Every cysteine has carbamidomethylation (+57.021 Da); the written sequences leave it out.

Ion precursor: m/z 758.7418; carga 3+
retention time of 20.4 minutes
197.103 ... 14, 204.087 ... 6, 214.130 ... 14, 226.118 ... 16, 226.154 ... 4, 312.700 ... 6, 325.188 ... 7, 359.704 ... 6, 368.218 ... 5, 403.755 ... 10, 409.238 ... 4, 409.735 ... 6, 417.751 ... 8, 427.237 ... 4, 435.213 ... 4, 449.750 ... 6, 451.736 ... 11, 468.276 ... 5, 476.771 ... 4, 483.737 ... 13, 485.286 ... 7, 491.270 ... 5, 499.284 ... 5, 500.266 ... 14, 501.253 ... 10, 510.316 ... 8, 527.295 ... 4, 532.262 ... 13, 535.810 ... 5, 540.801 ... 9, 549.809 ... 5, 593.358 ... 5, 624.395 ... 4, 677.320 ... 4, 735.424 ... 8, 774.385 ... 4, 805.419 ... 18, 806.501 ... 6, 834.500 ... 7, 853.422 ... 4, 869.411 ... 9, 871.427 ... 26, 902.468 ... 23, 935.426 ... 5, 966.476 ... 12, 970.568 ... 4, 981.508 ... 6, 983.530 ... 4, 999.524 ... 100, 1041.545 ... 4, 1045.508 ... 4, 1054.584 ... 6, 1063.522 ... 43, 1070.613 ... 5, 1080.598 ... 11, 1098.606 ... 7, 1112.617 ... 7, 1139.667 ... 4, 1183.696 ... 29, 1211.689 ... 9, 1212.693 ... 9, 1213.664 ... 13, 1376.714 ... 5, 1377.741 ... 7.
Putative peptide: GRPKAPQVYTIPPPKEQM(+15.99)AK and a sodium ion in place of a proton (+21.982 Da), position not fixed by the fragments, about even, 40%
Observed mass: 2273.204 Da
Identified fragments:
- 869.411: y(7)+
- 435.213: y(7)++
- 966.476: y(8)+ +P
- 483.737: y(8)++
- 1063.522: y(9)+ +P
- 532.262: y(9)++
- 214.130: b(2)+ +GR
- 510.316: b(5)+ +PKA
- 735.424: b(7)+ +PQ
- 368.218: b(7)++
- 834.500: b(8)+ +V
- 417.751: b(8)++
- 499.284: b(9)++ +Y
- 1098.606: b(10)+ +T
- 549.809: b(10)++
- 1211.689: b(11)+ +I
- 805.419: y(7)-CH4SO+
- 902.468: y(8)-CH4SO+
- 451.736: y(8)-CH4SO++
- 999.524: y(9)-CH4SO+
- 1045.508: y(9)-H2O+
- 500.266: y(9)-CH4SO++
- 1213.664: y(11)-CH4SO+
- 1376.714: y(12)-CH4SO+
- 197.103: b(2)-NH3+
- 359.704: b(7)-NH3++
- 409.238: b(8)-NH3++
- 1080.598: b(10)-H2O+
- 540.801: b(10)-H2O++
- 806.501: a(8)+
- 1070.613: a(10)+
- 1183.696: a(11)+
- 325.188: int. PQV
- 1212.693: b(11)+ iso1

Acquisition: The protease here was trypsin. The measurements used Q Exactive as the mass spectrometer and HCD for fragmentation.